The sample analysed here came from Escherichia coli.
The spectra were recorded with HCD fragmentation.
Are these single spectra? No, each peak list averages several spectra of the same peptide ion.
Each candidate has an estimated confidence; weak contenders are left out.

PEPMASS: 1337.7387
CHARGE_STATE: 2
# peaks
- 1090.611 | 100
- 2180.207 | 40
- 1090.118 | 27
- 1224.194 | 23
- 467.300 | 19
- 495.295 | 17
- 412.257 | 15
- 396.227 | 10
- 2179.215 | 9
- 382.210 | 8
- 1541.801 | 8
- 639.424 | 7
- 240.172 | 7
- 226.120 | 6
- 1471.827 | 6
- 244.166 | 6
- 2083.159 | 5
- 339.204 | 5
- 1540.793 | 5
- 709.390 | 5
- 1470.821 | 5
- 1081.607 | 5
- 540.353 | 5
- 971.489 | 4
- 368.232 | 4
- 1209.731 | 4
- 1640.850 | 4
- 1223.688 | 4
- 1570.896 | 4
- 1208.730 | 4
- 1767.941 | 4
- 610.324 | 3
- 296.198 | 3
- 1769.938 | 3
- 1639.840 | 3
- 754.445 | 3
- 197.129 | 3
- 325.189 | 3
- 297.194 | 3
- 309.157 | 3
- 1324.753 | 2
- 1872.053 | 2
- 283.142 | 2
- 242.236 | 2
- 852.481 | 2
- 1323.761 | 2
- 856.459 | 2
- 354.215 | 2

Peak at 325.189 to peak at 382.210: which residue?
Observed difference: 57.021. Matching residue: glycine (G). Residue mass: 57.021.

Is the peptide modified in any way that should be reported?
Yes, this peptide has deamidation on N9.

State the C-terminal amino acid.
Lysine (K).

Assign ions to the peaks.
y(2)+ at 244.166, y(4)+ at 412.257, y(5)+ at 540.353, y(6)+ at 639.424, y(7)+ at 754.445, y(11)+ at 1208.730, y(12)+ at 1323.761, y(13)+ at 1470.821, y(19)+ at 2083.159, y(20)+ at 2180.207, y(20)++ at 1090.611, y(23)++ at 1224.194, b(4)+ at 325.189, b(5)+ at 382.210, b(6)+ at 495.295, y(3)-H2O+ at 297.194, y(20)-H2O++ at 1081.607, a(5)+ at 354.215, a(6)+ at 467.300, int(VP) at 197.129, y(11)+ isotope at 1209.731, y(12)+ isotope at 1324.753, y(13)+ isotope at 1471.827

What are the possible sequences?
1. AGVPGIPPN(deam)STLVFDVELLDVKPAPK - 0.99

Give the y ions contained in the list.
y2, y4, y5, y6, y7, y11, y12, y13, y19, y20 and y23.

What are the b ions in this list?
b4, b5 and b6.

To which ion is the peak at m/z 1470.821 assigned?
m/z 1470.821 is due to y(13)+, that is, the last 13 residues (FDVELLDVKPAPK), charge 1+.